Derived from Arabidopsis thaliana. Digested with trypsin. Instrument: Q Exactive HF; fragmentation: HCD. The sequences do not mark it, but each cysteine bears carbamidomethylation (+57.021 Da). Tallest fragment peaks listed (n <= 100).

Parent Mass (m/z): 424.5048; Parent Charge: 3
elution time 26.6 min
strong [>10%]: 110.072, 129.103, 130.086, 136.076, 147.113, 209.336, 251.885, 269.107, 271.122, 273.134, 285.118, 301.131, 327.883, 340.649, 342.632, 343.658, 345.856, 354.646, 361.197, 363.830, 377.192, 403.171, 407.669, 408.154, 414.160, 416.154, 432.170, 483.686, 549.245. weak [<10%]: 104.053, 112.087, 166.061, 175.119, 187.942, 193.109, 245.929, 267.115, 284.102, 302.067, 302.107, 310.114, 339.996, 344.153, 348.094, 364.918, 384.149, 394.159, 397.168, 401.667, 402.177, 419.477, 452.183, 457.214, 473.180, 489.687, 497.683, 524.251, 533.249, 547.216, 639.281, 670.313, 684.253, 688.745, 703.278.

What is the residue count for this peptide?
Its length is 9 residues.

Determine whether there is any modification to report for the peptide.
Yes, oxidation on M8.

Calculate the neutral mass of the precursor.
Evaluating 3 × (m/z − 1.00728) gives 1270.493 Da.

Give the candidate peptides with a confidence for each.
#1 HMYHDMYM(ox)K, 85%
#2 HMYHDM(ox)YMK, 10%
Too few site-determining ions to place the modification firmly.

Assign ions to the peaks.
104.053 imm. M
110.072 imm. H
129.103 y1-18
130.086 y1-17
136.076 imm. Y
147.113 y1
269.107 b2
285.118 b4(2+)
342.632 b5(2+)
403.171 prec-64(3+)
408.154 b6(2+)
414.160 b3-18
416.154 internal YHD
432.170 b3
457.214 y3
489.687 b7(2+)
524.251 y4-64
639.281 y5-64
684.253 b5
703.278 y5

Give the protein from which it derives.
Large ribosomal subunit protein eL19z (RPL19B, Q9LUQ6), residues 118 to 126; it is shared, with other genes numbering 3.

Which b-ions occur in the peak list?
b2, b3, b4, b5, b6 and b7.

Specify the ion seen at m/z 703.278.
The signal at m/z 703.278 is annotated y5: the last 5 residues (DMYMK), charge 1+.

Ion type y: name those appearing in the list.
y1, y3 and y5.